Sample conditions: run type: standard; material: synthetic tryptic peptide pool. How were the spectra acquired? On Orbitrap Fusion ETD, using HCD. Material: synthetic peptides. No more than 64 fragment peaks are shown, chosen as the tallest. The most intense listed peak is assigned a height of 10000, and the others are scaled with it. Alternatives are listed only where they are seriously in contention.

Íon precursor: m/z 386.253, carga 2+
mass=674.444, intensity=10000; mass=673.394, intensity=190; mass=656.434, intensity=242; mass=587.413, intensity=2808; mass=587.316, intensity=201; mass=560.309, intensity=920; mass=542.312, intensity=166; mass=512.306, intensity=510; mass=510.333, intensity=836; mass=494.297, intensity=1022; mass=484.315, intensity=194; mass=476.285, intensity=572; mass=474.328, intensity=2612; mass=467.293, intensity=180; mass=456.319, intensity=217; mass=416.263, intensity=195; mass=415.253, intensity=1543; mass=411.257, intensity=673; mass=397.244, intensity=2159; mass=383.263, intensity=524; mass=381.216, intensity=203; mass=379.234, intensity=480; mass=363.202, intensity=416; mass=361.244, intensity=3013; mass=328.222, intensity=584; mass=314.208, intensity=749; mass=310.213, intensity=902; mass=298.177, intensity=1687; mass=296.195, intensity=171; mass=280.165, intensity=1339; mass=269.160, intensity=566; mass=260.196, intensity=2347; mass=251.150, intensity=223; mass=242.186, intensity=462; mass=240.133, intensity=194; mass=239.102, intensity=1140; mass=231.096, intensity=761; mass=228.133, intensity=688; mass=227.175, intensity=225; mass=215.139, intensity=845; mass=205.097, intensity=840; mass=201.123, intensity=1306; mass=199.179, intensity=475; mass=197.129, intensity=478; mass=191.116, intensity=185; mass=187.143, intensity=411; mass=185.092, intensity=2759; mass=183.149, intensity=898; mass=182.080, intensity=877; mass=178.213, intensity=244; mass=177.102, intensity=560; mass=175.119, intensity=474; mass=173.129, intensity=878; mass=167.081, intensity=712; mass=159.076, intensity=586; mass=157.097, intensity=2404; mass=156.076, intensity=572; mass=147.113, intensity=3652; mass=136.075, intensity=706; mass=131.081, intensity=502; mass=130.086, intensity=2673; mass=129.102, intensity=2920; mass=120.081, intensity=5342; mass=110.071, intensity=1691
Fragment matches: y1-H2O+ 129.102, y1-NH3+ 130.086, y1+ 147.113, a2+ 157.097, b2-H2O+ 167.081, int. SI-CO 173.129, b2+ 185.092, int. IT-CO 187.143, int. IT-H2O 197.129, int. II-CO 199.179, int. SI 201.123, int. IT 215.139, int. II 227.175, y2-H2O+ 242.186, y2+ 260.196, b3-H2O+ 280.165, int. SII-H2O 296.195, b3+ 298.177, int. IIT-H2O 310.213, int. SII 314.208, int. IIT 328.222, y3+ 361.244, a4+ 383.263, b4+ 411.257, int. SIIT 415.253, int. SIIT isotope 416.263, y4-H2O+ 456.319, y4+ 474.328, a5+ 484.315, b5-H2O+ 494.297, b5+ 512.306, y5+ 587.413, y6-H2O+ 656.434, y6+ 674.444
Leading candidate: PSIITLK
Confidence: 0.99
Modified residues: none | Theoretical neutral mass: 770.4902 Da | Explained intensity: 69% | Precursor neutral mass: 770.491 Da | Order not fixed by the main ion series: none